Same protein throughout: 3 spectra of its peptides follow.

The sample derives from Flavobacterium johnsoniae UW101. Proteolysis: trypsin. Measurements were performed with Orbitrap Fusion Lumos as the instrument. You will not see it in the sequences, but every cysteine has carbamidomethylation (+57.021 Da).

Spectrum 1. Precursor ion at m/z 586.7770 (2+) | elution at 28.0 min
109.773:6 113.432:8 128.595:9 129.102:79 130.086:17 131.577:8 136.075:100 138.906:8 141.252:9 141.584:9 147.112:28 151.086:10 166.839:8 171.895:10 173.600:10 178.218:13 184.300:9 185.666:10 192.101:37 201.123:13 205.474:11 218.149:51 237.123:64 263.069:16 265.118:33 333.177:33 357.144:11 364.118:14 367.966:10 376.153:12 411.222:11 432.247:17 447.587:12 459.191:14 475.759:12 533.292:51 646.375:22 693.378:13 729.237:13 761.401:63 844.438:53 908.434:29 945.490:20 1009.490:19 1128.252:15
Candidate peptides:
1. YTM[Oxidation]DITVDAK | 99%
Explained peaks: 129.102 [y(1)-H2O]; 130.086 [y(1)-NH3]; 136.075 [immonium Y]; 147.112 [y(1)]; 201.123 [y(2)-NH3]; 218.149 [y(2)]; 237.123 [a(2)]; 263.069 [int(M[Oxidation]D)]; 265.118 [b(2)]; 333.177 [y(3)]; 364.118 [int(TM[Oxidation]D)]; 376.153 [int(M[Oxidation]DI)]; 432.247 [y(4)]; 533.292 [y(5)]; 646.375 [y(6)]; 761.401 [y(7)]; 844.438 [y(8)-CH4SO]; 908.434 [y(8)]; 945.490 [y(9)-CH4SO]; 1009.490 [y(9)]

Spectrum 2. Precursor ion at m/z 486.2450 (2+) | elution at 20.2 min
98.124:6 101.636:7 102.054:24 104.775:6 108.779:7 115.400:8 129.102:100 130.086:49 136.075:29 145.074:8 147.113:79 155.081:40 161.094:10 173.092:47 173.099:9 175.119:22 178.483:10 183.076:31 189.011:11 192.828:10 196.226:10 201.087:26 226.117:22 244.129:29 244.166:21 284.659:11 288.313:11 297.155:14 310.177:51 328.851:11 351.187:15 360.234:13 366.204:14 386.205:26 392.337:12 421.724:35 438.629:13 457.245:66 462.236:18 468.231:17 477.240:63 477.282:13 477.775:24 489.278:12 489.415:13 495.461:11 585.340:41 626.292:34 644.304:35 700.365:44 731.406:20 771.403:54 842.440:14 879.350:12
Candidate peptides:
1. EAADKFYK | 99%
Explained peaks: 102.054 [a(1)]; 129.102 [y(1)-H2O]; 130.086 [y(1)-NH3]; 136.075 [immonium Y]; 147.113 [y(1)]; 173.092 [a(2)]; 183.076 [b(2)-H2O]; 201.087 [b(2)]; 244.129 [a(3)]; 284.659 [y(4)-NH3++]; 310.177 [y(2)]; 386.205 [y(6)++]; 421.724 [y(7)++]; 457.245 [y(3)]; 462.236 [int(ADKF)]; 477.240 [p-H2O++]; 585.340 [y(4)]; 644.304 [b(6)-H2O]; 700.365 [y(5)]; 771.403 [y(6)]; 842.440 [y(7)]

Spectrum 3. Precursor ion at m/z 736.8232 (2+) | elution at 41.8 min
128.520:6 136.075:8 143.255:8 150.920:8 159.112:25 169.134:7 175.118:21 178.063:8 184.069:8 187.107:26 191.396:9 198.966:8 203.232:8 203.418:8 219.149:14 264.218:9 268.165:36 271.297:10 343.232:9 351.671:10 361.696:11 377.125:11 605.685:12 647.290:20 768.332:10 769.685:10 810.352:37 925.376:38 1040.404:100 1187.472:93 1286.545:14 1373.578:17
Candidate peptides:
1. VSVFDDYNGWDR | 99%
Explained peaks: 136.075 [immonium Y]; 159.112 [a(2)]; 175.118 [y(1)]; 187.107 [b(2)]; 268.165 [b(3)-H2O]; 647.290 [y(5)]; 810.352 [y(6)]; 925.376 [y(7)]; 1040.404 [y(8)]; 1187.472 [y(9)]; 1286.545 [y(10)]; 1373.578 [y(11)]

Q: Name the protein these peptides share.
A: Aminopeptidase N-like protein peptidase family M1 (Fjoh_4868, A5FA98).

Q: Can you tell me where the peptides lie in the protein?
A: YTMDITVDAK (57-66), VSVFDDYNGWDR (188-199), EAADKFYK (429-436).

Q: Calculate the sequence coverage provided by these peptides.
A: 5% of the protein: 30 of 623 residues.